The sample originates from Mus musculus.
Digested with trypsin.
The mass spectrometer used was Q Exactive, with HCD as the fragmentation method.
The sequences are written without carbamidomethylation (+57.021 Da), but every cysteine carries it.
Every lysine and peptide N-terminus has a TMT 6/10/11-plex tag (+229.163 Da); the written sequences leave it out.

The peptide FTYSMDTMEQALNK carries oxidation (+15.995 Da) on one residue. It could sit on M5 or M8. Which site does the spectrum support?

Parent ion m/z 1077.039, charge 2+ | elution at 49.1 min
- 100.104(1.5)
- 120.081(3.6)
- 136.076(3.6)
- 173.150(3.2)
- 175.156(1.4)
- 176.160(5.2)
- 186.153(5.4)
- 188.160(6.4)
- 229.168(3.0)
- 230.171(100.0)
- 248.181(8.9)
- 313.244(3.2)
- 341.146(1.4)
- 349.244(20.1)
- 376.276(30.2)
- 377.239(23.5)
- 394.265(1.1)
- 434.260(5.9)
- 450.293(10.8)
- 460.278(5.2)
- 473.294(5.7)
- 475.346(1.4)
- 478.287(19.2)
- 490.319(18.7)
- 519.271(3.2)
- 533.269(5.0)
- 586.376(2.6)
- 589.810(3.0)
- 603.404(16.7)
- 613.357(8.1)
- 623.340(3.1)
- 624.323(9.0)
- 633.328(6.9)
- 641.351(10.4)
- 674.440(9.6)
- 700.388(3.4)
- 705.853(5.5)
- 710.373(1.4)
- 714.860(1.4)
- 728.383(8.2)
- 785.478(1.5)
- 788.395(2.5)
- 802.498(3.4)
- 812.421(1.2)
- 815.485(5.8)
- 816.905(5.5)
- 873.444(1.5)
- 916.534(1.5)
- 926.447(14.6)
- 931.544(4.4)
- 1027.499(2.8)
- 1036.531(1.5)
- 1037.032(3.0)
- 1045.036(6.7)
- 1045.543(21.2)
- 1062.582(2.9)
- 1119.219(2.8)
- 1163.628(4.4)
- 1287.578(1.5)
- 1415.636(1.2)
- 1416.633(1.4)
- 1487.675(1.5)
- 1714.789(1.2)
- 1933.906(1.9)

The ions y7 at 1062.582 and y8 at 1163.628 fit M5 and not M8. site: M5 | peptide: FTYSM[Oxidation]DTMEQALNK.

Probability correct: 0.99
Peak annotations: imm F at 120.081 | imm Y at 136.076 | cleaved tag at 230.171 | a1 at 349.244 | y1 at 376.276 | b1 at 377.239 | a2 at 450.293 | b2-H2O at 460.278 | y2-NH3 at 473.294 | b2 at 478.287 | y2 at 490.319 | y3-NH3 at 586.376 | y3 at 603.404 | a3 at 613.357 | b3-H2O at 623.340 | b3 at 641.351 | y4 at 674.440 | a4 at 700.388 | b4-H2O at 710.373 | b4 at 728.383 | y5-NH3 at 785.478 | y5 at 802.498 | b6-CH4SO at 926.447 | y6 at 931.544 | b7-CH4SO at 1027.499 | parent-CH4SO 2+ at 1045.036 | y7 at 1062.582 | y8 at 1163.628 | b9-CH4SO at 1287.578 | b10-CH4SO at 1415.636 | b10-CH4SO isotope at 1416.633